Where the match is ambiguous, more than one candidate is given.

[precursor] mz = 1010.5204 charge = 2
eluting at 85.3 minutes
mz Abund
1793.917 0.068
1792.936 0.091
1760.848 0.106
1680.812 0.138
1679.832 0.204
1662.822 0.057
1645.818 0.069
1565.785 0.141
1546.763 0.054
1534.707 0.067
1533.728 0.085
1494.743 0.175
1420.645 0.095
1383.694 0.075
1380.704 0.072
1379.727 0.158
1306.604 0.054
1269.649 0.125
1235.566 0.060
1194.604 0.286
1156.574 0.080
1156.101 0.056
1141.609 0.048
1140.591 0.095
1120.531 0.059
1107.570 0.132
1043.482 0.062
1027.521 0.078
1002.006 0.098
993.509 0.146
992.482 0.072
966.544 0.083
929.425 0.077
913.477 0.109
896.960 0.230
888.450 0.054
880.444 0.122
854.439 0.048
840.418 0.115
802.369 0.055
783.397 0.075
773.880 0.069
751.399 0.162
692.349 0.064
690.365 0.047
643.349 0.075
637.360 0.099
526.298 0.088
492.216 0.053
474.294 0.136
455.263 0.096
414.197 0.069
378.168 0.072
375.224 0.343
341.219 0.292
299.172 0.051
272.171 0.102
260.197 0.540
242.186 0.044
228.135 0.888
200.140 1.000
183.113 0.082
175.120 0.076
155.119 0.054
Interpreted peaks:
y2 260.197
y3 375.224
y4 474.294
y5 637.360
y6 751.399
y7 880.444
y9 1107.570
y10 1194.604
y11 1379.727
y11++ 690.365
y12 1494.743
y13 1565.785
y13++ 783.397
y14 1679.832
y14++ 840.418
y15++ 896.960
b2 228.135
b3 341.219
b4 455.263
b5 526.298
b8 913.477
b9 1027.521
b11 1269.649
b12 1383.694
b12++ 692.349
b13 1546.763
b13++ 773.880
b14 1645.818
b15 1760.848
y2-H2O 242.186
y15-NH3++ 888.450
a2 200.140
prec-NH3++ 1002.006
LNA internal 299.172
YVD internal 378.168
LNAD internal 414.197
Possible peptides:
1. NILNADK[Carbamidomethyl]SNLENYVDIK: high
Modified residues: carbamidomethylation on K7; Explained intensity: 75%; Precursor neutral mass: 2019.026 Da

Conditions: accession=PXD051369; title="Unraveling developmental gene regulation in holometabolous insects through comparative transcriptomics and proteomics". Sample: Bombyx mori. Conditions of this sample: material: whole animal; time: egg, freshly laid (white); stage: egg. The enzyme used for digestion was trypsin. Instrument: Orbitrap Exploris 480; fragmentation: HCD.